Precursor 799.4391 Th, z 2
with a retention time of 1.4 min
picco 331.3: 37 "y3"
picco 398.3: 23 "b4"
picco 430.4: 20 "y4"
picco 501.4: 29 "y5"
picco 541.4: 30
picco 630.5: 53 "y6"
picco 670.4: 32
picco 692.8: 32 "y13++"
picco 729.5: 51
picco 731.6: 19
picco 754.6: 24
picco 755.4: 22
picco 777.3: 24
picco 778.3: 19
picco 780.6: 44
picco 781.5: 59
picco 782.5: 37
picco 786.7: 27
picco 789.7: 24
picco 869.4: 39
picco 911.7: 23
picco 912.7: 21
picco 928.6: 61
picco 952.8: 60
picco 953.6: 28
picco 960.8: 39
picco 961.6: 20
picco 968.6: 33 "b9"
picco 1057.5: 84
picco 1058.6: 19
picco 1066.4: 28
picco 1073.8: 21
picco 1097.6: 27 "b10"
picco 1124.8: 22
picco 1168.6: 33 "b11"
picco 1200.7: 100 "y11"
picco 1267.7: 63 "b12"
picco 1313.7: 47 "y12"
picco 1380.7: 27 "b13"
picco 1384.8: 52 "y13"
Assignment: NVALEEQAIEAVLAK, probability 99%
Modifications: none; Calculated mass: 1596.8723 Da; Precursor mass error: -5.4 ppm; Intensity explained: 40%; Precursor neutral mass: 1596.864 Da; Stretches of unproven order: N1-V2, E5-I9, A14-K15

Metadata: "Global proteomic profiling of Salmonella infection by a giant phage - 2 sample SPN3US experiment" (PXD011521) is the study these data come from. Proteolysis was carried out with trypsin. The instrument in this experiment was LTQ Orbitrap Velos. Fragment masses are of low resolution, good to about 0.5 m/z.